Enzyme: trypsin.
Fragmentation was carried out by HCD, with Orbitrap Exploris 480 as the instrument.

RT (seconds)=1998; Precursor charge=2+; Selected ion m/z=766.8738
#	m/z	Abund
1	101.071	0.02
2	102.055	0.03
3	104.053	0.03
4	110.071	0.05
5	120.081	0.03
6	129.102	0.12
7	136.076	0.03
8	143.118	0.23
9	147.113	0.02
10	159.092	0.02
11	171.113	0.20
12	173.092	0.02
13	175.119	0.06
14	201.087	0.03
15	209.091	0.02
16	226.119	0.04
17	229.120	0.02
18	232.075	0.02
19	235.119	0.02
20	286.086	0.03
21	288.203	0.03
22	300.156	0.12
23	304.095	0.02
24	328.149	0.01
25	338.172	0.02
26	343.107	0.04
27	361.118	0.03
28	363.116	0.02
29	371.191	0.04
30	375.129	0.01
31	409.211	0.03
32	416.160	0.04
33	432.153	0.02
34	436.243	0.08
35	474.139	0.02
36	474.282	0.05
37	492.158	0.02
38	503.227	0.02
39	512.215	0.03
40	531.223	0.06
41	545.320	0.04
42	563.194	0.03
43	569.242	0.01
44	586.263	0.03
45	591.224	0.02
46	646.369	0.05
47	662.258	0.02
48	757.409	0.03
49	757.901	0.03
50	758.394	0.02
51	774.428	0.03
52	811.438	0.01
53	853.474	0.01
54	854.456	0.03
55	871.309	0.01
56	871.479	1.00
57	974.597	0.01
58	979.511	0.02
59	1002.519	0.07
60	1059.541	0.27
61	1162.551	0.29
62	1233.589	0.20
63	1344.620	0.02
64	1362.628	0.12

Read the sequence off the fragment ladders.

Neutral mass 1531.733 Da (precursor m/z 766.8738, 2+).

Start at 19.018 (water plus a proton) and follow the y series from the C-terminus:
y1 175.119: +156.101 = R
y2 288.203: +113.084 = L/I
y3 474.282: +186.079 = W
y4 545.320: +71.038 = A
y5 646.369: +101.049 = T
y6 774.428: +128.059 = Q
y7 871.479: +97.051 = P
y8 1002.519: +131.040 = M
y9 1059.541: +57.022 = G
y10 1162.551: +103.010 = C
y11 1233.589: +71.038 = A
y12 1362.628: +129.039 = E
Between the last y ion and the whole peptide (MH+): 170.11 = a mass that would fit A + V, or G + L/I

The b-ion series, read from the N-terminus, with a start of 1.007 (one proton):
b2 171.113: +170.106 = a mass that would fit A + V, or G + L/I
b3 300.156: +129.043 = E
b4 371.191: +71.035 = A
b6 531.223: +160.032 = a mass that would fit C + G
b7 662.258: +131.035 = M

The steps fix (170.106 Da)EACGMPQTAWLR, where a mass stands for residues that they leave open. L = Leu or Ile.

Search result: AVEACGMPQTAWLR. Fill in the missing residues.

Gap 170.106 -> AV (170.106)
Peptide mass: 1531.728 Da (calculated).

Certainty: 99%
Peak annotations:
y7: 871.48
y10: 1162.55
y9: 1059.54
a2: 143.12
b2: 171.11
y11: 1233.59
b3: 300.16
y12: 1362.63
y7++: 436.24
y8: 1002.52
b6: 531.22
y1: 175.12
y5: 646.37
y3: 474.28
b4: 371.19
y4: 545.32
PQ internal: 226.12
y2: 288.20
immonium E: 102.06
y7-NH3: 854.46
y6: 774.43
EA internal: 201.09
immonium M: 104.05
EAC-H2O internal: 286.09
EACG internal: 361.12
b7: 662.26
immonium Q: 101.07
immonium W: 159.09
VE internal: 229.12
ACGM internal: 363.12
EAC internal: 304.10
y12-H2O: 1344.62
ACG internal: 232.08
TA internal: 173.09
a6: 503.23
y7-H2O: 853.47